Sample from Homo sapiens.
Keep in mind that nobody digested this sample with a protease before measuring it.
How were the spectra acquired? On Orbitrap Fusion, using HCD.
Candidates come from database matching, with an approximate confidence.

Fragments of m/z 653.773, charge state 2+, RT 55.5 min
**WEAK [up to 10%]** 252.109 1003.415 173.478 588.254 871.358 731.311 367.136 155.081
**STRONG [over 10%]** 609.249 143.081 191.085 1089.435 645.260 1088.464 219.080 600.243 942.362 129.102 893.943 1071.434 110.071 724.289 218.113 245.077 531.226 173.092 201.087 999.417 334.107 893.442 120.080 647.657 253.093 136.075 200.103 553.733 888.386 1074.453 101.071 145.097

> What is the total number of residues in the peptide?
Length: 11 residues.

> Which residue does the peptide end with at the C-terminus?
Alanine [A].

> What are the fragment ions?
- 218.113: y2 +QA
- 731.311: y6
- 1088.464: y9 +DEL
- 219.080: b2 +SM
- 334.107: b3 +D
- 942.362: b8
- 1089.435: b9 +F
- 609.249: b10²⁺ +Q
- 200.103: y2-H2O
- 201.087: y2-NH3
- 600.243: y5-NH3
- 191.085: a2
- 645.260: p-NH3²⁺
- 245.077: internal-DE
- 252.109: internal-NH
- 253.093: internal-HD
- 367.136: internal-NHD
- 101.071: Imm-Q
- 110.071: Imm-H
- 120.080: Imm-F

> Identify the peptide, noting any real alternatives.
SMDELNHDFQA (confidence 99%)

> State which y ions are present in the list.
y2, y6 and y9.